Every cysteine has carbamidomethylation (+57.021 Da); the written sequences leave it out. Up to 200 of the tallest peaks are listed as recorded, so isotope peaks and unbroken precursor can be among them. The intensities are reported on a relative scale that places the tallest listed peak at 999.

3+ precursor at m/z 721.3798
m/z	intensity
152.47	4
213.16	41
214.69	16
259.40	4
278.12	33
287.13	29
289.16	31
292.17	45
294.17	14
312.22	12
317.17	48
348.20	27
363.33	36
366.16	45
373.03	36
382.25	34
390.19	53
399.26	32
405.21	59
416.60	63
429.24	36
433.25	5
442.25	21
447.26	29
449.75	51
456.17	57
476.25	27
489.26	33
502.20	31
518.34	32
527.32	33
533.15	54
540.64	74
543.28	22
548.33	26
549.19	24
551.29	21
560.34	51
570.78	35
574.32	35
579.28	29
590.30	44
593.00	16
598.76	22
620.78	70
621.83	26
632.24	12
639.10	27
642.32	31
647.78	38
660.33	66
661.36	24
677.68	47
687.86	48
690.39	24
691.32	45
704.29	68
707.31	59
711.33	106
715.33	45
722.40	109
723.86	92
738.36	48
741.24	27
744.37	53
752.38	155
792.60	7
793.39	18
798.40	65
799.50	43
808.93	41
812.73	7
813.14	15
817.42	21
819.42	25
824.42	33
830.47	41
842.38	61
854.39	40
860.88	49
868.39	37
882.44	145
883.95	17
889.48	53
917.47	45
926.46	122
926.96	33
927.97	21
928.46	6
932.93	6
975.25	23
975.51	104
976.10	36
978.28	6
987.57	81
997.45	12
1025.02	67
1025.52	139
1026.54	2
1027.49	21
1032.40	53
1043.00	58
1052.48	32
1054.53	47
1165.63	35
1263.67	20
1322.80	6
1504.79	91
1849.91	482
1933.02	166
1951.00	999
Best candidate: IVVSFIGYKTETIDYTGQK - 0.99
Modifications: none | Molecular formula: C100H156N22O31 | Calculated monoisotopic mass: 2161.1307 Da | Error: -6.1 ppm | Bonds covered: 11 of 18 | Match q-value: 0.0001
Fragment matches:
213.16	b2
399.26	b4
433.25	y4
579.28	y5-17
642.32	y11^2+
661.36	b12-17^2+
711.33	y6
723.86	y12^2+
752.38	y13^2+
808.93	y14^2+
824.42	y7
882.44	y15^2+
975.51	y17^2+
1025.02	y18^2+
1025.52	y18^2+ iso1
1054.53	y9

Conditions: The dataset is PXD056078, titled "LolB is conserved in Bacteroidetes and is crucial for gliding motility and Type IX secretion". In terms of species, the sample is from Flavobacterium johnsoniae. Membranes pelleted by ultracentrifugation, inner membrane solubilized with N-lauroylsarcosine; FASP trypsin digestion; nanoElute2 60 min gradient, C18 25 cm column; timsTOF Pro PASEF; PEAKS label-free quantification. Digestion was done with trypsin. The mass spectrometer used for acquisition was timsTOF Pro.